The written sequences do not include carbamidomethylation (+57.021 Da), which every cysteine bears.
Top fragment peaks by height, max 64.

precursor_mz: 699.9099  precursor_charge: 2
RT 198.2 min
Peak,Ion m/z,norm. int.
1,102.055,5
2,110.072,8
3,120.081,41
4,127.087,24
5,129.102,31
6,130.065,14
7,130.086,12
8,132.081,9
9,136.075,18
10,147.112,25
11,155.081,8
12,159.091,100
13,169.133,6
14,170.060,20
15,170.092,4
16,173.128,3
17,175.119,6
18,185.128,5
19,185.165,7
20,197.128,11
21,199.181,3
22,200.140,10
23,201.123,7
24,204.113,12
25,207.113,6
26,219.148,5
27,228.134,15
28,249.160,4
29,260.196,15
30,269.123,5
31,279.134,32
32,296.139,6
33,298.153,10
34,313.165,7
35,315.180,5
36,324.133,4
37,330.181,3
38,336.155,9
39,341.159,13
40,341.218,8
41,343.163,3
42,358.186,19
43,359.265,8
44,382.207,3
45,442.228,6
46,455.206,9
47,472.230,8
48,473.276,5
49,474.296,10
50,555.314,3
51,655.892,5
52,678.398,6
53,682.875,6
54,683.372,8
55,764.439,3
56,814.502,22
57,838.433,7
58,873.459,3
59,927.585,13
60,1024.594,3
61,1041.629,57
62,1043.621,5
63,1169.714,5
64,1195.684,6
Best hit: [Carbamyl]-WKNLLNLDVIK
Posterior probability: 98%
Modifications: carbamylation on the N-terminus | Chemical formula: C65H107N17O17 | Mass error: +1.5 ppm | Matched intensity: 52% | Bond coverage: 8 of 10 | Organism: Homo sapiens | Observed mass: 1397.805 Da
Annotated peaks: 159.091 is Imm-W; 1041.629 is y9; 129.102 is y1-H2O; 147.112 is y1; 814.502 is y7; 358.186 is b2; 260.196 is y2; 228.134 is internal NL; 927.585 is y8; 341.159 is b2-NH3; 130.086 is y1-NH3; 200.140 is internal NL-CO; 474.296 is y4; 455.206 is b3-NH3; 341.218 is internal NLL; 359.265 is y3; 472.230 is b3; 442.228 is internal NLDV; 1169.714 is y10; 343.163 is internal NLD; 1024.594 is y9-NH3

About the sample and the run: Source species: Homo sapiens. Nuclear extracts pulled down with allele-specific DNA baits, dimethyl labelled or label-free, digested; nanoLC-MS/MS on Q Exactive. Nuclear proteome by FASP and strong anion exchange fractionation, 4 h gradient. Sample details: strain: LoVo. Digest: trypsin. Fragmentation used: HCD.